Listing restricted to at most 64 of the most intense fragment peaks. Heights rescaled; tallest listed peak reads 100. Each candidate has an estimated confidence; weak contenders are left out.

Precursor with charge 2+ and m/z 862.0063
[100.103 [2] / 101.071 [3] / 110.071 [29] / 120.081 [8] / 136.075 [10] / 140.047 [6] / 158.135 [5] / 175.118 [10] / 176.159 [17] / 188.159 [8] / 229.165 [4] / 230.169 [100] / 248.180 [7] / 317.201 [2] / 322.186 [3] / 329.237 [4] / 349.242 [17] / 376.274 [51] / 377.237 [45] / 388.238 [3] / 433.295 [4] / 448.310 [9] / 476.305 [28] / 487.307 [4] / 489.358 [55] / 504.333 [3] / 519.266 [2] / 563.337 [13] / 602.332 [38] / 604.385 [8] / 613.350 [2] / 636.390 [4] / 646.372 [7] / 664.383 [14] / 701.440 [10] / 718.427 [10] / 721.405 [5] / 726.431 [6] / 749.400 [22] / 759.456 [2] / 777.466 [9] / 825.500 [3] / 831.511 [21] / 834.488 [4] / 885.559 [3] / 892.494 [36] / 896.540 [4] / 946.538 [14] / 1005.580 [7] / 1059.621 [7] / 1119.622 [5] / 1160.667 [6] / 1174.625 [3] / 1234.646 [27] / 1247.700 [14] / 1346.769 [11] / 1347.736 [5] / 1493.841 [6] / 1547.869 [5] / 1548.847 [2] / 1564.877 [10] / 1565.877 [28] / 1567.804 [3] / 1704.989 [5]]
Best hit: (+229.16)-FVSTLDLNDIK(+229.16)
Confidence in the match: 99%
Not ruled out: none
Modifications: a TMT 6/10/11-plex tag on the N-terminus and a TMT 6/10/11-plex tag on K11 | Molecular formula: C73[13C]8H133N15[15N]2O23 | Theoretical neutral mass: 1721.9969 Da | Bond coverage: 10 of 10 | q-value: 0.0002 | Protein: HP domain-containing protein (NEMVEDRAFT_v1g203827, A7RY13) | Position in protein: 309-319 | Species: Nematostella vectensis | Measured neutral mass: 1721.998 Da | Stretches of unproven order: none
Fragment matches:
120.081,imm. F
230.169,whole tag
349.242,a(1)
376.274,y(1)
377.237,b(1)
448.310,a(2)
476.305,b(2)
489.358,y(2)
563.337,b(3)
604.385,y(3)
636.390,a(4)
646.372,b(4)-H2O
664.383,b(4)
718.427,y(4)
759.456,b(5)-H2O
777.466,b(5)
831.511,y(5)
892.494,b(6)
946.538,y(6)
1005.580,b(7)
1059.621,y(7)
1119.622,b(8)
1160.667,y(8)
1234.646,b(9)
1247.700,y(9)
1346.769,y(10)
1347.736,b(10)

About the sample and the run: Origin (species): Nematostella vectensis. Enzyme used for proteolysis: trypsin. Run on Q Exactive.